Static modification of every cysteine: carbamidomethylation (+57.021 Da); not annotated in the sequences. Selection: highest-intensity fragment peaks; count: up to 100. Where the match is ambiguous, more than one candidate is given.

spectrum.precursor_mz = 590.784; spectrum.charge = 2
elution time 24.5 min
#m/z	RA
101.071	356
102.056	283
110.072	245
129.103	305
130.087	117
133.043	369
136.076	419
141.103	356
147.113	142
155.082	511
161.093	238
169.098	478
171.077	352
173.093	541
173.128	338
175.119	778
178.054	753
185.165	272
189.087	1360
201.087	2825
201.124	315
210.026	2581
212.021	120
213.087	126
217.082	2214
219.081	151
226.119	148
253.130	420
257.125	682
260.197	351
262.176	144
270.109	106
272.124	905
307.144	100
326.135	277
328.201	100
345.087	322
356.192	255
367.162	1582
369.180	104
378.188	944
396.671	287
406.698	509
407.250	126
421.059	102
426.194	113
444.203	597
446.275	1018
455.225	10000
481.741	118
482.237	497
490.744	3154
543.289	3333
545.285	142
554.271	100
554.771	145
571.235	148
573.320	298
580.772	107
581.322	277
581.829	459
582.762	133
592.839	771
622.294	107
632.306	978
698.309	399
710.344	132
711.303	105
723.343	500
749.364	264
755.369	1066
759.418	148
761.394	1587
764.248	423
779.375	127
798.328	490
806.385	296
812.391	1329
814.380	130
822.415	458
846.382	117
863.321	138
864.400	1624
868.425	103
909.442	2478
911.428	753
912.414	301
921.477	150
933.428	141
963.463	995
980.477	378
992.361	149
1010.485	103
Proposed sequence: AEAPGPDPAAER (almost certain)
Modifications: none; Elemental formula: C49H77N15O19; Monoisotopic mass: 1179.5520 Da; Explained intensity: 54%; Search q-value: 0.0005; Protein: Anoctamin (Ano8, A0A8I6GCQ3); Protein positions: 968-979; Organism: Rattus norvegicus
Peak labels: 102.056 -> immonium E; 141.103 -> int AP-CO; 155.082 -> int PG; 169.098 -> int AP; 173.093 -> a2; 175.119 -> y1; 201.087 -> b2; 213.087 -> int PD; 226.119 -> int APG; 270.109 -> int GPD; 272.124 -> b3; 367.162 -> int PGPD; 369.180 -> b4; 378.188 -> y7^2; 406.698 -> y8^2; 426.194 -> b5; 455.225 -> y9^2; 481.741 -> y10-H2O^2; 490.744 -> y10^2; 543.289 -> y5; 755.369 -> y7; 812.391 -> y8; 909.442 -> y9; 963.463 -> y10-NH3; 980.477 -> y10

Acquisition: The sample was obtained from Rattus norvegicus. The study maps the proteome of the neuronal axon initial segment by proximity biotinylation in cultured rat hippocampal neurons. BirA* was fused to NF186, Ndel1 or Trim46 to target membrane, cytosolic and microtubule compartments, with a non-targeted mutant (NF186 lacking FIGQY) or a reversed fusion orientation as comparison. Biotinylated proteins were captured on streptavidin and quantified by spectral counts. Experimental condition: strain: Sprague-Dawley; material: primary hippocampal neurons; extract: streptavidin pull-down of biotinylated proteins. The digestion used trypsin. MS/MS fragmentation: HCD.